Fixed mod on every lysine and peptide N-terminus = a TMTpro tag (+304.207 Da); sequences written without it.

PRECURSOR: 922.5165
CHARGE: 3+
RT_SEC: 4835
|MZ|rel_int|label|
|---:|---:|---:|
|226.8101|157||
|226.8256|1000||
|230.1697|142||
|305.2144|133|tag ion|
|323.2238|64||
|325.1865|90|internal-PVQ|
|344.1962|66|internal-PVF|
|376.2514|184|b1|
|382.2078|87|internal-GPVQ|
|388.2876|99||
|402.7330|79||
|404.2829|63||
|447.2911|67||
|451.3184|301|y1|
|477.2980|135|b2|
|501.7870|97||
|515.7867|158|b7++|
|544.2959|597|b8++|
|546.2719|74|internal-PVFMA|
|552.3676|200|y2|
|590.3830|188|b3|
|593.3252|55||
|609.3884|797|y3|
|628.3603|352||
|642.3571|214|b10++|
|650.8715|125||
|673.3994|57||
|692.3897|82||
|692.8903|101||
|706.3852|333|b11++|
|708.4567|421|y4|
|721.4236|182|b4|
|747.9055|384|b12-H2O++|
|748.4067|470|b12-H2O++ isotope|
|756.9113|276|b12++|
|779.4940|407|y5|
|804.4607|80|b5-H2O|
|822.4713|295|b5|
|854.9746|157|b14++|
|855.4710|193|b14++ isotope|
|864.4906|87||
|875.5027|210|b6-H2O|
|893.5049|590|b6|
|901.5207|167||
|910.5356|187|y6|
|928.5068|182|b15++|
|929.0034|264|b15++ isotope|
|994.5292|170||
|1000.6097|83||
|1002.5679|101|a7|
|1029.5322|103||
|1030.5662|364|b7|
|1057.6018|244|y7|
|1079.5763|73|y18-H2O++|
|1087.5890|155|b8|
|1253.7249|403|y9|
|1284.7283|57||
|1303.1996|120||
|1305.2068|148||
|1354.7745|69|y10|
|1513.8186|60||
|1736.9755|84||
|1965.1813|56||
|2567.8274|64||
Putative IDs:
1) ATLMTAHGPVQTPVFMAVGTK (99%)
PTMs: only the fixed ones
Precursor mass error: +0.4 ppm
Bonds covered: 18 of 20
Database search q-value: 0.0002
Protein match: Queuine tRNA-ribosyltransferase (tgt, Q6MKZ0)
Location: 30-50
Protein's organism: Bdellovibrio bacteriovorus

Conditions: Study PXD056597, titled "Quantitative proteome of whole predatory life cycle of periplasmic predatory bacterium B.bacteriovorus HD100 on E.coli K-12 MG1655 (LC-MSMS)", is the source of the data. Sample origin: Bdellovibrio bacteriovorus HD100. Sample details: strain: HD100 and K-12 MG1655; material: cell pellet; genotype: wild type; medium: Ca/HEPES buffer. Peptides were generated by digestion with trypsin. Instrument of acquisition: Orbitrap Fusion Lumos.